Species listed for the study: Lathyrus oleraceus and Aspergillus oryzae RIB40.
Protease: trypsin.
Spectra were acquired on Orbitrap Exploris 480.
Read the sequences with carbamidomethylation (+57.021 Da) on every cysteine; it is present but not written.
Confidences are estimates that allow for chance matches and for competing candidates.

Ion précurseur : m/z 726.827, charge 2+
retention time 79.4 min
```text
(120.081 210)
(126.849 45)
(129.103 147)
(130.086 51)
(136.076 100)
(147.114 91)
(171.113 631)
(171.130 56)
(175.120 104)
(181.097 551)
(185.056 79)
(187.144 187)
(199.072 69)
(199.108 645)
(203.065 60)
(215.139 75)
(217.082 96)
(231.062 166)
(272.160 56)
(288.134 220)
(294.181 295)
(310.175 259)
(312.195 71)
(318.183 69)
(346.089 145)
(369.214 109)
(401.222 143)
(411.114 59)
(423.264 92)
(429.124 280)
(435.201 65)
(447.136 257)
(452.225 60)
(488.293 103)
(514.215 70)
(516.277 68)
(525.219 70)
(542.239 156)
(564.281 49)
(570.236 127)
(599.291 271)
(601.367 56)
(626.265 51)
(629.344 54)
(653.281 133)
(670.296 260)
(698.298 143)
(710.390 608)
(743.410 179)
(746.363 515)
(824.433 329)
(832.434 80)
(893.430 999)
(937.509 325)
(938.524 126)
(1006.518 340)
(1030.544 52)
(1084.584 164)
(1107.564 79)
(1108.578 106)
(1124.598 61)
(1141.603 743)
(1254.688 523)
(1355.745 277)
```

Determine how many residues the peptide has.
11 residues.

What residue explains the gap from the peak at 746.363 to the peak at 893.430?
The residue mass of phenylalanine (F) is 147.068, which matches the gap of 147.067.

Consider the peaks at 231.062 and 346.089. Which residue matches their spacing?
The residue matching the gap of 115.027 is aspartate (D), residue mass 115.027.

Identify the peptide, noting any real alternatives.
DDDTLFFFNYR
Probability: 99%

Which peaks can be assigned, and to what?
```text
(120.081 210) Imm-F
(126.849 45) ?
(129.103 147) ?
(130.086 51) ?
(136.076 100) Imm-Y
(147.114 91) ?
(171.113 631) ?
(171.130 56) ?
(175.120 104) y1
(181.097 551) ?
(185.056 79) ?
(187.144 187) ?
(199.072 69) ?
(199.108 645) ?
(203.065 60) a2
(215.139 75) ?
(217.082 96) ?
(231.062 166) b2
(272.160 56) ?
(288.134 220) ?
(294.181 295) ?
(310.175 259) ?
(312.195 71) ?
(318.183 69) ?
(346.089 145) b3
(369.214 109) ?
(401.222 143) ?
(411.114 59) ?
(423.264 92) ?
(429.124 280) b4-H2O
(435.201 65) y3-NH3
(447.136 257) b4
(452.225 60) y3
(488.293 103) ?
(514.215 70) ?
(516.277 68) ?
(525.219 70) ?
(542.239 156) ?
(564.281 49) ?
(570.236 127) ?
(599.291 271) y4
(601.367 56) ?
(626.265 51) ?
(629.344 54) ?
(653.281 133) ?
(670.296 260) ?
(698.298 143) ?
(710.390 608) ?
(743.410 179) ?
(746.363 515) y5
(824.433 329) ?
(832.434 80) ?
(893.430 999) y6
(937.509 325) ?
(938.524 126) ?
(1006.518 340) y7
(1030.544 52) ?
(1084.584 164) ?
(1107.564 79) y8
(1108.578 106) ?
(1124.598 61) ?
(1141.603 743) ?
(1254.688 523) ?
(1355.745 277) ?
```

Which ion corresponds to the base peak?
The ion observed at m/z 893.430 is y6. It represents the last 6 residues (FFFNYR), charge 1+.

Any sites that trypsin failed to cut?
None present.

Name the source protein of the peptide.
2,3-bisphosphoglycerate-independent phosphoglycerate mutase (AO090005001300, Q2UQD0, Aspergillus oryzae), residues 257 to 267.